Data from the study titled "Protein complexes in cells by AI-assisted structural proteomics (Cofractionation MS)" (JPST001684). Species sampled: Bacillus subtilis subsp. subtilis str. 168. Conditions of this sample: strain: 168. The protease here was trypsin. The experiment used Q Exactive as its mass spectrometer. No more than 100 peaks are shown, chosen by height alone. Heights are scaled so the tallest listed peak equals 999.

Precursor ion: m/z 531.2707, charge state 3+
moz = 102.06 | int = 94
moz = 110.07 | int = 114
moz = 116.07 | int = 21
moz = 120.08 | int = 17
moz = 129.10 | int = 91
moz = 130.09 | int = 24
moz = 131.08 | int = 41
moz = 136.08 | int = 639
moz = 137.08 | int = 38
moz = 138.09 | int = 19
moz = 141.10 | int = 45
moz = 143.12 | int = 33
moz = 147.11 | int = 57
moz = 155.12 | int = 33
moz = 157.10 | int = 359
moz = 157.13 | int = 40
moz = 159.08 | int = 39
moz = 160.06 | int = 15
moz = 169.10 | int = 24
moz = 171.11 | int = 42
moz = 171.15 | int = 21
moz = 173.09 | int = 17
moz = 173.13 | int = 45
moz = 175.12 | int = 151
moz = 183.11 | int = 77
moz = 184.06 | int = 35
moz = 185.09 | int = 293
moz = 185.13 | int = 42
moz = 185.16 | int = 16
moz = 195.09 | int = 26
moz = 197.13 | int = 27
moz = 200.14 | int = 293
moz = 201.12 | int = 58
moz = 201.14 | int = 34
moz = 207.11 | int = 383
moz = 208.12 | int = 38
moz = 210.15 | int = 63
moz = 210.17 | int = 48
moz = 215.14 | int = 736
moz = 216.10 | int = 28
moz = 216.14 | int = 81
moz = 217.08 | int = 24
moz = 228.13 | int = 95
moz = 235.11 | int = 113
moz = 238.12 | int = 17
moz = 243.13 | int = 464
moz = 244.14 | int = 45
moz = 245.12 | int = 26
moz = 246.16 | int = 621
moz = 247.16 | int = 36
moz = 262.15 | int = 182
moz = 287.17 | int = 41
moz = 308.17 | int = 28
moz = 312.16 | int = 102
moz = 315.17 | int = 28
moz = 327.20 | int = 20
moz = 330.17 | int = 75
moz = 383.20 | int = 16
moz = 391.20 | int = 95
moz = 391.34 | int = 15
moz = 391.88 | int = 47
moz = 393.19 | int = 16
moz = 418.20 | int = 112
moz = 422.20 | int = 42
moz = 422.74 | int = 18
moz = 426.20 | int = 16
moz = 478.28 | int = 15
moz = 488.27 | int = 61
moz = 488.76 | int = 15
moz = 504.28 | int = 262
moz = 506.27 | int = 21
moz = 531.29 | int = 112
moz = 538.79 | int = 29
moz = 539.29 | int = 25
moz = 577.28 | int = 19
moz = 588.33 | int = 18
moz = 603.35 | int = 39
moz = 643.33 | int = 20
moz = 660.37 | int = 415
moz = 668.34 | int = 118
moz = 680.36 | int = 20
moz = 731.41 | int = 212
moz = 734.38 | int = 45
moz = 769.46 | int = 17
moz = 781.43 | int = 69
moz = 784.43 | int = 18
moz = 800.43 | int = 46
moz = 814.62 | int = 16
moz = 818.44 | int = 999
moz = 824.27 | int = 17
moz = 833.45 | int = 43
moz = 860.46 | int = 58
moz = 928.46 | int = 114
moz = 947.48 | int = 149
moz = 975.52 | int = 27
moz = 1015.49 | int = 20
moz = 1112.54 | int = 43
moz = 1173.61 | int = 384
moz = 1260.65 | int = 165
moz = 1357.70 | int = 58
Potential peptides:
  YAPSPTGHLHIGN(deam)AR | almost certain
Theoretical neutral mass: 1590.7903 Da; Precursor mass error: -0.0 ppm; Bonds covered: 10 of 14; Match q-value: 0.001; From protein: Glutamate--tRNA ligase (gltX, P22250); Location: 9-23
Peak identities: y1 at 175.12 | y2 at 246.16 | y4 at 418.20 | y6 at 668.34 | y7 at 781.43 | y9 at 975.52 | y9(2+) at 488.27 | y10(2+) at 538.79 | y11 at 1173.61 | y12 at 1260.65 | y13 at 1357.70 | b2 at 235.11 | a2 at 207.11 | GHL internal at 308.17 | PTGH internal at 393.19 | PTGHL internal at 506.27 | PSPTGH internal at 577.28 | imm(H) at 110.07 | imm(Y) at 136.08 | imm(Y) isotope at 137.08 | a2 isotope at 208.12 | y2 isotope at 247.16